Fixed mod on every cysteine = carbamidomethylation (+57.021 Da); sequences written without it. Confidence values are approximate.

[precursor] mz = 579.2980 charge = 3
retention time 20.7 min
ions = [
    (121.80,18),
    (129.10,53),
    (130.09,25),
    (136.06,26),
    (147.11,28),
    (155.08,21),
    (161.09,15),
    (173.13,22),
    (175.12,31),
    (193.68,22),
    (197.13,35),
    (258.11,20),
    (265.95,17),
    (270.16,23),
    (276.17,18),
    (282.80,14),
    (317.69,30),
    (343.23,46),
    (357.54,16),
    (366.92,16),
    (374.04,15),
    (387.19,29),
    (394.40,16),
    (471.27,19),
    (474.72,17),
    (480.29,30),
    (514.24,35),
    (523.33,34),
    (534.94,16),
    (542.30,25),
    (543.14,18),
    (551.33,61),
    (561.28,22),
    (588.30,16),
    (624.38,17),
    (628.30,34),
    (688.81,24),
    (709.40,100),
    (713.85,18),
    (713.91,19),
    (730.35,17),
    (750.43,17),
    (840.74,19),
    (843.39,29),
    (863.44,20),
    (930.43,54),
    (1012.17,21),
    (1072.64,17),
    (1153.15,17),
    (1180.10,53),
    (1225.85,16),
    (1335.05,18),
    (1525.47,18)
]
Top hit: (+26)-SRPLATGPSSQSHQEK
Posterior probability: 85%
Modified residues: an acetaldehyde adduct on the N-terminus
Precursor mass error: +4.2 ppm
Matched intensity: 42%
Bonds covered: 8 of 15
Precursor neutral mass: 1734.872 Da
Order not fixed by the main ion series: S1-R2, P3-L4, T6-G7, S10-Q11, S12-E15
Explained peaks: {"129.10": "y1-H2O+", "130.09": "y1-NH3+", "147.11": "y1+", "270.16": "b2+", "276.17": "b5++", "317.69": "b6-H2O++", "387.19": "y3-NH3+", "480.29": "b4+", "514.24": "y9++", "523.33": "a5+", "551.33": "b5+", "628.30": "y5+", "709.40": "b7+", "843.39": "y7+", "930.43": "y8+"}

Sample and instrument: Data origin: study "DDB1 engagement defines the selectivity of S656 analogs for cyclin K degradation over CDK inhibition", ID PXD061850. The sample comes from Homo sapiens. Sample conditions: strain: OCI-AML5; material: cells. Digestion was done with trypsin. Fragmentation was carried out by HCD, with Q Exactive HF as the instrument.